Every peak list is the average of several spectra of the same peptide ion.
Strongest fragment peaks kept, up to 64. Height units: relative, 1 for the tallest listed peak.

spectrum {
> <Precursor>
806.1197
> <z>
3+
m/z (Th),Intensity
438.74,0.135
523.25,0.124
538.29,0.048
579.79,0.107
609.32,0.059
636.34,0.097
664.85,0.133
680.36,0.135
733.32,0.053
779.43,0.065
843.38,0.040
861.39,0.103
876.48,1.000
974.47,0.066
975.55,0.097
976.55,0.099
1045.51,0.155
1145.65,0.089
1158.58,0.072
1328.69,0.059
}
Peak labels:
876.48	y8
1045.51	b10
680.36	y6
438.74	y8^2
861.39	b8
976.55	y9 M+1
975.55	y9
1145.65	y11
1158.58	b11
974.47	b9
779.43	y7
609.32	y5
1328.69	b13
733.32	b7
538.29	y4
843.38	b8-18
Candidate: TSTSEQVQIALLGLVPVAASIYR (prob. 99%)
Modifications: none | Molecular formula: C108H182N28O34 | Theoretical neutral mass: 2415.3373 Da | Order not shown by the fragments: T1-V7, S20-R23

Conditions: The analysed material came from Zea mays. Which fragmentation method? CID.